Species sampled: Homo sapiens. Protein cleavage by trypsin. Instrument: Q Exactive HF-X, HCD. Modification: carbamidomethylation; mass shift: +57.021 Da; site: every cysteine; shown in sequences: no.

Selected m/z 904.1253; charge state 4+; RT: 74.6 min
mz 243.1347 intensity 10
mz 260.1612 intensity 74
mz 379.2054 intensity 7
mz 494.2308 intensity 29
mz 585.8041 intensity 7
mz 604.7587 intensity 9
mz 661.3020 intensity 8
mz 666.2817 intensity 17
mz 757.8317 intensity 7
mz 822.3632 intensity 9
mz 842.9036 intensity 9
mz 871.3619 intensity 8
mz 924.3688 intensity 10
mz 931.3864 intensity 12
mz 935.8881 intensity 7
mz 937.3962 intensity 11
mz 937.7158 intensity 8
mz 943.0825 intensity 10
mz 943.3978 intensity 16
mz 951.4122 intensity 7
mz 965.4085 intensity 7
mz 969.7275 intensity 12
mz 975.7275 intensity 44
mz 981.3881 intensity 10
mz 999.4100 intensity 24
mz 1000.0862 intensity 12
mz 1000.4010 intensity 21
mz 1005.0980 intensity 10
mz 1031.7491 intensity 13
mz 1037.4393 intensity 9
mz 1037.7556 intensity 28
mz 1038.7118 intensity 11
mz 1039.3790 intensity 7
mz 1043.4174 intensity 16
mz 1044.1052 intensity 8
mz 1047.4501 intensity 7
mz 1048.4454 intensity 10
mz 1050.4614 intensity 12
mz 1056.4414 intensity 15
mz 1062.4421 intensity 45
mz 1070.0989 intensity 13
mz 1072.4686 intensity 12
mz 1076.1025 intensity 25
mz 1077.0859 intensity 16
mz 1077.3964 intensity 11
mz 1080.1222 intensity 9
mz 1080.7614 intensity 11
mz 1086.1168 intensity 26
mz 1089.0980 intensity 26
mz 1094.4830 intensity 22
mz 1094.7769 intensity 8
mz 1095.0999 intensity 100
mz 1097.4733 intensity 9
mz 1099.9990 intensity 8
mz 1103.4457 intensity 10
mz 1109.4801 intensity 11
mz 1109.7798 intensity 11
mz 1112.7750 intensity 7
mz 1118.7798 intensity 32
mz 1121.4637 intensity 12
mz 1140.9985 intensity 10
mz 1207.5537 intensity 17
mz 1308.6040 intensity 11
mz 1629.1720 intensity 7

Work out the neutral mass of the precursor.
M = (m/z − 1.00728) × 4 = 3612.472 Da.

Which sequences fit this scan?
* TR(+6)DDGDEEGLLTHS(ph)EEELEHSQDTDADDGALQ [95%]

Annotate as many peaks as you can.
1095.0999 -> b29 3+, 260.1612 -> y2, 975.7275 -> b25 3+, 1118.7798 -> b30 3+, 494.2308 -> b4, 1037.7556 -> b27 3+, 1076.1025 -> b28 3+, 999.4100 -> b26 3+, 1094.4830 -> b10, 1000.4010 -> b17 2+, 666.2817 -> b6, 1207.5537 -> b11, 1121.4637 -> b19 2+, 1072.4686 -> b19-H3PO4 2+, 937.3962 -> b24 3+, 1308.6040 -> b12, 924.3688 -> b8, 1140.9985 -> b20-H3PO4 2+, 981.3881 -> b9, 243.1347 -> y2-NH3, 822.3632 -> b15-H3PO4 2+, 871.3619 -> b15 2+, 951.4122 -> b17-H3PO4 2+, 379.2054 -> b3, 935.8881 -> b16 2+

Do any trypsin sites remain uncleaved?
There are none.